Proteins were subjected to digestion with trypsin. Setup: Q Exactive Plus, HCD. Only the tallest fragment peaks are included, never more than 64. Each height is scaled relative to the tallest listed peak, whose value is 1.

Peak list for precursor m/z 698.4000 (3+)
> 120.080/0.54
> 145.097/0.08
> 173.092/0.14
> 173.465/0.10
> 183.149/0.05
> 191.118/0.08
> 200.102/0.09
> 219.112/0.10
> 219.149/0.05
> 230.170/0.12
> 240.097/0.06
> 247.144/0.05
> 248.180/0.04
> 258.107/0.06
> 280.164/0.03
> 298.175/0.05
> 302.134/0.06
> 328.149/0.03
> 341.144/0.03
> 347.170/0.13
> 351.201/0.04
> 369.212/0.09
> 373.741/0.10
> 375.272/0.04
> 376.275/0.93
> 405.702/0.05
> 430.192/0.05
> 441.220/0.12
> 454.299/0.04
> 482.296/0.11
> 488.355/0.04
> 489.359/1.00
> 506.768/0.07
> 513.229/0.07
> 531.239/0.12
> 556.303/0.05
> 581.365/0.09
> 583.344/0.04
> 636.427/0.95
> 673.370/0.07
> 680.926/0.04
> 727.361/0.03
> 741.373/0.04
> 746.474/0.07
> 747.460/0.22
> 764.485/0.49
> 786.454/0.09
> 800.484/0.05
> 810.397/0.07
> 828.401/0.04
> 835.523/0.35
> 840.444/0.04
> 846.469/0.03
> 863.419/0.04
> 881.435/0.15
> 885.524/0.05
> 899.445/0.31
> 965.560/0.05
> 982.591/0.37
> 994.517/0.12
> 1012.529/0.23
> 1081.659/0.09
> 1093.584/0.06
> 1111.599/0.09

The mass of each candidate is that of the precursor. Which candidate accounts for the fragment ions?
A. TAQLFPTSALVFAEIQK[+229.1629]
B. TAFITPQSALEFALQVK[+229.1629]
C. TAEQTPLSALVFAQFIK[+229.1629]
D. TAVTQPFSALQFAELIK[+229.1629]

Result: C, TAEQTPLSALVFAQFIK[+229.1629].

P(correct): 99%
Assigned peaks: imm F 120.080, a2 145.097, b2 173.092, FA-CO internal 191.118, AQ internal 200.102, FA internal 219.112, VF-CO internal 219.149, cleaved tag 230.170, EQ-H2O internal 240.097, VF internal 247.144, EQ internal 258.107, PLS-H2O internal 280.164, PLS internal 298.175, b3 302.134, FAQ internal 347.170, PLSA internal 369.212, y1 376.275, b4 430.192, PLSAL internal 482.296, y2 489.359, b5-H2O 513.229, b5 531.239, PLSALV internal 581.365, y3 636.427, b7 741.373, y4-H2O 746.474, y4-NH3 747.460, y4 764.485, b8-H2O 810.397, b8 828.401, y5 835.523, b9-H2O 881.435, b9 899.445, y6-NH3 965.560, y6 982.591, b10-H2O 994.517, b10 1012.529, y7 1081.659, b11-H2O 1093.584, b11 1111.599